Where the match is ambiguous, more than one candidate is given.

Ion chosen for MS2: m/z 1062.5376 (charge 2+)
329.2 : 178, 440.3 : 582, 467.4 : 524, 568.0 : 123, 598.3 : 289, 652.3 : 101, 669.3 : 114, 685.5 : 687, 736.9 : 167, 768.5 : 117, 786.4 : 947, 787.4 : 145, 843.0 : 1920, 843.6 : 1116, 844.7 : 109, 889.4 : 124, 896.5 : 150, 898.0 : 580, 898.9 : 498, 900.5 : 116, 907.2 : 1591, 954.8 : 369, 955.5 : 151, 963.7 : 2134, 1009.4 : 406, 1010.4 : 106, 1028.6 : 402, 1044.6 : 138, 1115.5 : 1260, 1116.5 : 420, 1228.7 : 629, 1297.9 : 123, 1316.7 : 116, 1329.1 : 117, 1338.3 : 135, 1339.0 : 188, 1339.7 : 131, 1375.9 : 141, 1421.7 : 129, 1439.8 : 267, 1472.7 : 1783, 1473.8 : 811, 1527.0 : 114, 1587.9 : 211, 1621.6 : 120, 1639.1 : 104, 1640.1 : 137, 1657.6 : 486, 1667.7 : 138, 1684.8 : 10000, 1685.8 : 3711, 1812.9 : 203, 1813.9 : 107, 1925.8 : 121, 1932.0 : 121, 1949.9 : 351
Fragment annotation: b4 (440.3) | y3 (467.4) | y4 (598.3) | y5 (685.5) | y6 (786.4) | y6 isotope (787.4) | y14^2 (843.0) | y15-H2O^2 (898.0) | y15^2 (907.2) | y16^2 (963.7) | b9 (1009.4) | y8 (1028.6) | y9 (1115.5) | y9 isotope (1116.5) | y10 (1228.7) | b13 (1439.8) | y12 (1472.7) | y12 isotope (1473.8) | y13 (1587.9) | y14 (1684.8) | y14 isotope (1685.8) | y15 (1812.9) | y15 isotope (1813.9) | b17 (1949.9)
Putative peptide: VVLQPDPFLSELTSMYER
Conf.: near certain
Other possibilities: none found
Elemental formula: C96H150N22O30S
Precursor mass error: -0.1 ppm
Intensity explained: 83%
Backbone bonds with an ion: 13 of 17
Taxon: Oryza sativa
Neutral mass: 2123.061 Da

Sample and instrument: This one is from Oryza sativa. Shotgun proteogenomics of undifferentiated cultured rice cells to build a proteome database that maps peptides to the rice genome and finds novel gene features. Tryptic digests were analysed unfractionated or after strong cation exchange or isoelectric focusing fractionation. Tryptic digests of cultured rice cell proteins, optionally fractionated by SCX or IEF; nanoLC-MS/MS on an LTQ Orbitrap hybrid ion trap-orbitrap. Sample details: material: undifferentiated cultured cells; extract: tryptic digest. Peptides were produced with trypsin as the protease. Data were collected on LTQ Orbitrap. Fragment tolerance: 0.5 m/z.